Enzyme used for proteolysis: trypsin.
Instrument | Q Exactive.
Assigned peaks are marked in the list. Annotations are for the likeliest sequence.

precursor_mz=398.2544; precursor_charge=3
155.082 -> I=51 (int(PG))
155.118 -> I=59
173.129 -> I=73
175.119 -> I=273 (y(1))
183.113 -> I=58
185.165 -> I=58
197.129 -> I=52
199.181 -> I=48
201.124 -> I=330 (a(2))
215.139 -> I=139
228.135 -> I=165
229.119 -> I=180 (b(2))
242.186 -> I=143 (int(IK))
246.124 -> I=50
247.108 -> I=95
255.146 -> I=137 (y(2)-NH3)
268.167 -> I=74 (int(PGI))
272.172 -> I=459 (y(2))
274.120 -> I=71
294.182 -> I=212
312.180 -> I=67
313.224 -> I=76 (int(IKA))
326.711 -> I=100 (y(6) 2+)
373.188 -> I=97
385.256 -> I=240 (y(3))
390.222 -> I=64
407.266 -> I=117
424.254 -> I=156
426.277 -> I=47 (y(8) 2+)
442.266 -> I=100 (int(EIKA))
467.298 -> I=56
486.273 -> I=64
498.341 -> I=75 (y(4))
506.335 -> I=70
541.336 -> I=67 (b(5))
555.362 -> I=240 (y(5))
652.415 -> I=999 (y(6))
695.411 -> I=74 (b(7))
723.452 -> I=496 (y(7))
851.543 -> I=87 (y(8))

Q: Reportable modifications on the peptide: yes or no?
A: No modification to report.

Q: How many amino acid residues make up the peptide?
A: Its length is 11 residues.

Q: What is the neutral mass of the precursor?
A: The calculation (m/z − 1.00728) × 3 returns 1191.741 Da.

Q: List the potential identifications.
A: VEIKAPGIIPR
Confidence: 99%